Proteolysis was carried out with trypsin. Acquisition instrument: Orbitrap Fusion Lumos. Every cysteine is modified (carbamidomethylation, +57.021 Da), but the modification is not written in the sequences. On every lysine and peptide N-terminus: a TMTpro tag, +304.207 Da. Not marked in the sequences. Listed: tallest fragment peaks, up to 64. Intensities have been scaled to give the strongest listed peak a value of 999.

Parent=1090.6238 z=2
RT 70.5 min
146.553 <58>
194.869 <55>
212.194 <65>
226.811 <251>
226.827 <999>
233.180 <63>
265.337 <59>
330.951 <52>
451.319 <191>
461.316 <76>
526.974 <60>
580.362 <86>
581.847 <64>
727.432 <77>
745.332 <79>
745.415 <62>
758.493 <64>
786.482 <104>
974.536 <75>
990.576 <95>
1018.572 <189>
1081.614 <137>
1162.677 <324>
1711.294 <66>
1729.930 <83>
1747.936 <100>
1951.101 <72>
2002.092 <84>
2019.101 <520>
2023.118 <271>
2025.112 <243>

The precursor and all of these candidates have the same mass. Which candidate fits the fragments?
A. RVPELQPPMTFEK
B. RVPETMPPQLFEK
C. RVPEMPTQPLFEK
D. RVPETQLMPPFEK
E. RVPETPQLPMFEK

B, peptide RVPETMPPQLFEK.

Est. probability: 99%
Annotated peaks:
451.319  y1
461.316  b1
580.362  y2
581.847  y7^2
727.432  y3
786.482  b4
990.576  a6
1018.572  b6
1081.614  precursor-18^2
1162.677  y7
1729.930  b12